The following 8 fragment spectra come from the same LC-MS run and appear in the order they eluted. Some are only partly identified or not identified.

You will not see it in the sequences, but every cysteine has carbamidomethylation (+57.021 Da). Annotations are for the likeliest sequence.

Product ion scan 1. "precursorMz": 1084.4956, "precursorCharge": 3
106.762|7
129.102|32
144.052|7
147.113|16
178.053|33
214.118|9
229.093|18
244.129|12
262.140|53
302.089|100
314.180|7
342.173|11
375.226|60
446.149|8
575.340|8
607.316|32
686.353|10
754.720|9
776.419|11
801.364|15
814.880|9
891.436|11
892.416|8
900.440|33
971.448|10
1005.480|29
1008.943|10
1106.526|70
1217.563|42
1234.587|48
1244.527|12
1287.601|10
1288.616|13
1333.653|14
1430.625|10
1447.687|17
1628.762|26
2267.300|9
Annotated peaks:
147.11: y1 +K
262.14: y2 +D
375.23: y3 +I
575.34: y5 +SI
776.42: y7 +NS
891.44: y8 +D
1005.48: y9 +N
1106.53: y10 +T
1234.59: y11 +Q
1333.65: y12 +V
1447.69: y13 +N
686.35: b7
801.36: b8 +D
900.44: b9 +V
1244.53: b12 +DND
129.10: y1-H2O
244.13: y2-H2O
1217.56: y11-NH3
214.12: int NV
342.17: int NVQ
Best match: VKGDNATDVDNDNANTSANVQTNDNSSIIDK picked at isotope +2
Estimated confidence: uncertain, 55%
Next best: VKGDNATDVDNDNAN(deam)TSANVQTNDNSSIIDK picked at isotope +1 (outside chance, 25%); VKGDNATDVDNDN(deam)ANTSANVQTNDNSSIIDK picked at isotope +1 (outside chance, 15%)
Deamidation and a 13C precursor both add about 1 Da.
Neutral mass: 3250.465 Da (M+2 peak)

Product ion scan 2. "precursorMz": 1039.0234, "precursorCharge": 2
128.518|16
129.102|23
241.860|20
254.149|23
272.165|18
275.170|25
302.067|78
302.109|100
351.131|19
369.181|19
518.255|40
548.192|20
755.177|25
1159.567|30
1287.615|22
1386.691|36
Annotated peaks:
275.17: y2 +QK
518.26: y4 +QD
1159.57: y10
1287.62: y11 +Q
1386.69: y12 +V
129.10: y1-H2O
254.15: b3-H2O
Best match: VATVATM(ox)VQANNQTLQDQK picked at isotope +1
Estimated confidence: probable, 90%
Modifications: oxidation on M7 | Calculated mass: 2075.0317 Da | Backbone bonds with an ion: 5 of 18 | Neutral mass: 2076.032 Da (M+1 peak) | Residues whose order the peaks leave open: V1-M7, A10-L15, Q16-D17, Q18-K19

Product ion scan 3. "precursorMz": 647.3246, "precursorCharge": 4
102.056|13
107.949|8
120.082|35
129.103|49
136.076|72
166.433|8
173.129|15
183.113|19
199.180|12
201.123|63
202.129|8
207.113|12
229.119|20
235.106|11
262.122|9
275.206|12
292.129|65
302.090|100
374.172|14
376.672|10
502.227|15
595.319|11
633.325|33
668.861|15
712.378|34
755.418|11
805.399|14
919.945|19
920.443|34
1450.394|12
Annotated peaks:
275.21: y2 +KK
595.32: y10^2
668.86: y11^2 +F
712.38: y12^2 +S
805.40: y14^2 +GE
919.95: y16^2 +DN
229.12: b2 +EV
633.33: b5 +YQL
129.10: y1-H2O
374.17: b3-H2O
502.23: b4-H2O
102.06: a1
201.12: a2
207.11: int SF-CO
235.11: int SF
292.13: int YQ
120.08: imm. F
136.08: imm. Y
920.44: y16^2 13C
Best match: EVYQLIDNGESFDADRLCAIKK picked at isotope +2
Estimated confidence: probable, 85%
Next best: anything else (outside chance, 15%)
Modifications: only the fixed ones | Calculated mass: 2583.2639 Da | Backbone bonds with an ion: 8 of 21 | Neutral mass: 2585.269 Da (M+2 peak) | Residues whose order the peaks leave open: E1-V2, Y3-L5, D7-N8, G9-E10, D13-I20

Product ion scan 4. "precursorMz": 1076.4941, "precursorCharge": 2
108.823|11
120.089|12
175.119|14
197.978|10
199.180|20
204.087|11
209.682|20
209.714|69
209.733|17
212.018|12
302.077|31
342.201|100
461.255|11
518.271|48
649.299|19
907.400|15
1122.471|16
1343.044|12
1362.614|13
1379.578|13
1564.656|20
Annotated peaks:
175.12: y1 +R
461.26: y4 +GTQ
518.27: y5 +G
649.30: y6 +M
907.40: y8 +EE
1564.66: y14
342.20: b3 +IID
199.18: a2
Best match: IIDLMADQEDVEEMGGTQR picked at isotope +2
Estimated confidence: probable, 90%
Modifications: none | Calculated mass: 2148.9667 Da | Backbone bonds with an ion: 7 of 18 | Neutral mass: 2150.974 Da (M+2 peak) | Residues whose order the peaks leave open: I1-D3, L4-M5, A6-V11, G16-Q18

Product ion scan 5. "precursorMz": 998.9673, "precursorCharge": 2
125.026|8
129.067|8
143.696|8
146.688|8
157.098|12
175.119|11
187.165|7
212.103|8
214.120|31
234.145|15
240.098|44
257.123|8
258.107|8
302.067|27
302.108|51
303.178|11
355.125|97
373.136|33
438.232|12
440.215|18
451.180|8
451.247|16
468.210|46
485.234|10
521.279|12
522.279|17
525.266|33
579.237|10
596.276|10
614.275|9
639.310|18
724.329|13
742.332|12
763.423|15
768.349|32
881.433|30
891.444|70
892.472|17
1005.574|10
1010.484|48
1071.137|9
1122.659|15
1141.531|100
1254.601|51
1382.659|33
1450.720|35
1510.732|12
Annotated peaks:
234.15: y2 +SK
438.23: y4 +GF
525.27: y5 +S
639.31: y6 +N
768.35: y7 +E
881.43: y8 +I
1010.48: y9 +E
1141.53: y10 +M
1254.60: y11 +I
1382.66: y12 +Q
1510.73: y13 +Q
258.11: b2 +EQ
373.14: b3 +D
614.28: b5 +LQ
742.33: b6 +Q
240.10: b2-H2O
355.13: b3-H2O
468.21: b4-H2O
596.28: b5-H2O
724.33: b6-H2O
257.12: int QQ
485.23: int QDLQ
Best match: EQDLQQIMEIENSGFSK picked at isotope +1
Estimated confidence: secure, 99%
Modifications: none | Calculated mass: 1994.9255 Da | Backbone bonds with an ion: 13 of 16 | Neutral mass: 1995.920 Da (M+1 peak) | Residues whose order the peaks leave open: E1-Q2, G14-F15, S16-K17

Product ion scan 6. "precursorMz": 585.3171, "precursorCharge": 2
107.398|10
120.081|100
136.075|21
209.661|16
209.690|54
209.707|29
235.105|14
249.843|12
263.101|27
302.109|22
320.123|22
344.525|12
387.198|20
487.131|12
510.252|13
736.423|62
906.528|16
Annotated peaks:
510.25: y4
736.42: y6 +LL
906.53: y8 +GI
263.10: b2 +FD
320.12: b3 +G
302.11: b3-H2O
235.11: a2
120.08: imm. F
Best match: FDGILLDTFK picked at isotope +1
Estimated confidence: favoured, 80%
Next best: anything else (outside chance, 20%)
Neutral mass: 1168.620 Da (M+1 peak)

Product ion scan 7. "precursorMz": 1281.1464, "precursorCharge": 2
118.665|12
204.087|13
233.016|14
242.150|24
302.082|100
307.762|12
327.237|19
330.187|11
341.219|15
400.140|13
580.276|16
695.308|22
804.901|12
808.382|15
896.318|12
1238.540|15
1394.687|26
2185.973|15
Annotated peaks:
580.28: y5
695.31: y6 +D
808.38: y7 +I
1394.69: y13
242.15: b3 +IAG
341.22: int AGIV
Best match: IAGIVDDGPTQVGVESTIIDMSTNK picked at isotope +1
Estimated confidence: uncertain, 60%
Next best: anything else (uncertain, 40%)
Neutral mass: 2560.278 Da (M+1 peak)

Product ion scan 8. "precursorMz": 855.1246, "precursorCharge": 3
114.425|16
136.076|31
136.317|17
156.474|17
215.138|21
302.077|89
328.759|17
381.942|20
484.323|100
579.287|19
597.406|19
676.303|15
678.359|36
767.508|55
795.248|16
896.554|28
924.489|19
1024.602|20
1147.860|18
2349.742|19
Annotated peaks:
484.32: y4
597.41: y5 +I
767.51: y7 +GL
896.55: y8 +E
1024.60: y9 +Q
215.14: a2
136.08: imm. Y
Best match: EIITSMDKEVVEYQEGLIPVIR picked at isotope +2
Estimated confidence: uncertain, 60%
Next best: anything else (uncertain, 40%)
Neutral mass: 2562.352 Da (M+2 peak)

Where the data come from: Label-free proteomics of water kefir lactic acid bacteria (Lactobacillus nagelii and Lactobacillus hordei) grown alone or in co-culture with Saccharomyces cerevisiae, to predict metabolic exchange between bacteria and yeast. Cultures were grown in water kefir medium for 10 h in triplicate; this dataset holds a single-culture L. hordei run. For digestion, trypsin was used. Run on Q Exactive HF, fragmented with HCD.